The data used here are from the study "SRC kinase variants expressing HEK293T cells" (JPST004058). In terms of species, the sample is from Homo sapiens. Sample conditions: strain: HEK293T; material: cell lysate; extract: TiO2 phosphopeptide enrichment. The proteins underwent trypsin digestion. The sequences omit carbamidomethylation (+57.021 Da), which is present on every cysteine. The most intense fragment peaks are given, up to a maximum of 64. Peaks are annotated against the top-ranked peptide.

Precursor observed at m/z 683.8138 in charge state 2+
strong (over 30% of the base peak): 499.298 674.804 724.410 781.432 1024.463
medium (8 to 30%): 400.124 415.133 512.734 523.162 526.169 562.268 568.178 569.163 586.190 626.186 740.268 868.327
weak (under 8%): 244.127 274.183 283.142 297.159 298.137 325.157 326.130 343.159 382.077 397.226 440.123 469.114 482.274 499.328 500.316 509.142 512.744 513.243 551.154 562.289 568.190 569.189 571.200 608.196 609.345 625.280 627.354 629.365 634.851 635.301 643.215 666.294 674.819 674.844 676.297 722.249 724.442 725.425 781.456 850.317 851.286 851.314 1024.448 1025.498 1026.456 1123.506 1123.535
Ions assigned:
274.183: y2
283.142: internal GPQ
326.130: b3-NH3
343.159: b3
400.124: internal VY[Phospho]G
482.274: y4-NH3
499.298: y4
512.734: y8²⁺
526.169: internal Y[Phospho]GPQ
562.268: y9²⁺
568.178: b4-H2O
569.163: b4-NH3
586.190: b4
626.186: b5-NH3
627.354: y5
643.215: b5
674.804: precursor-H2O²⁺
722.249: b6-H2O
724.410: y6
740.268: b6
781.432: y7
850.317: b7-H2O
851.286: b7-NH3
868.327: b7
1024.463: y8
1123.535: y9
Rank 1: QDVY[Phospho]GPQPQVR 99%
Formula: C56H88N17O21P; Intensity explained: 78%; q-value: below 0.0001; From protein: Catenin delta-1 (CTNND1, O60716); Protein's organism: Homo sapiens; Order taken from the database: Q1-D2, P8-Q9, V10-R11